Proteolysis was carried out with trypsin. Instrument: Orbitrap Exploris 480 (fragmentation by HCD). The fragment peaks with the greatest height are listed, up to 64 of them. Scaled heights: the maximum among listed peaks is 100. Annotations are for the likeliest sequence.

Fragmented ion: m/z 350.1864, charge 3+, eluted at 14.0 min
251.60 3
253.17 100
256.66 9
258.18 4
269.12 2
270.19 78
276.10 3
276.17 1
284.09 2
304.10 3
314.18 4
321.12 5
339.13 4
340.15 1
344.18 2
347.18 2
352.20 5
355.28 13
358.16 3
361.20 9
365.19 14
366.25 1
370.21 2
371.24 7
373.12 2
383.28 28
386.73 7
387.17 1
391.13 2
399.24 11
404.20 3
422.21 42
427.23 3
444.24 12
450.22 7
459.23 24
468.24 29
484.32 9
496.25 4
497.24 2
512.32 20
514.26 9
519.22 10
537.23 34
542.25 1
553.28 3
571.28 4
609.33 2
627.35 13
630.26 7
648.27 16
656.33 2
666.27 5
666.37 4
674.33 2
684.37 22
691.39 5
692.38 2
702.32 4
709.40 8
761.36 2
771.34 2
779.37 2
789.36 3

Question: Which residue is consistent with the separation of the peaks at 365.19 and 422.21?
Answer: Measured gap 57.02 versus residue mass 57.02: a match to glycine (G).

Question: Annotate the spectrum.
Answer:
253.17  b2-NH3
256.66  b4(2+)
269.12  y5(2+)
270.19  b2
276.10  int. GMS
304.10  int. DGM
314.18  b5(2+)
344.18  precursor-H2O(3+)
347.18  y3-H2O
355.28  a3
358.16  int. IED
365.19  y3
366.25  b3-NH3
383.28  b3
391.13  int. DGMS
399.24  int. RIE
404.20  y4-H2O
422.21  y4
459.23  y8-H2O(2+)
468.24  y8(2+)
484.32  a4
512.32  b4
514.26  int. RIED
519.22  y5-H2O
537.23  y5
609.33  b5-H2O
627.35  b5
648.27  y6-H2O
666.27  y6
684.37  b6
761.36  y7-H2O
779.37  y7

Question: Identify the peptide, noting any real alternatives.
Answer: LRIEDGMSK
Certainty: very high, 99%

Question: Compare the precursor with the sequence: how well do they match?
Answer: -0.9 ppm, based on a calculated m/z of 350.1867.

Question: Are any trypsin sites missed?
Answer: 1, C-terminal to R2.

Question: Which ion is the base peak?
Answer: For m/z 253.17, the assignment is b2-NH3: the first 2 residues (LR), charge 1+ after loss of ammonia.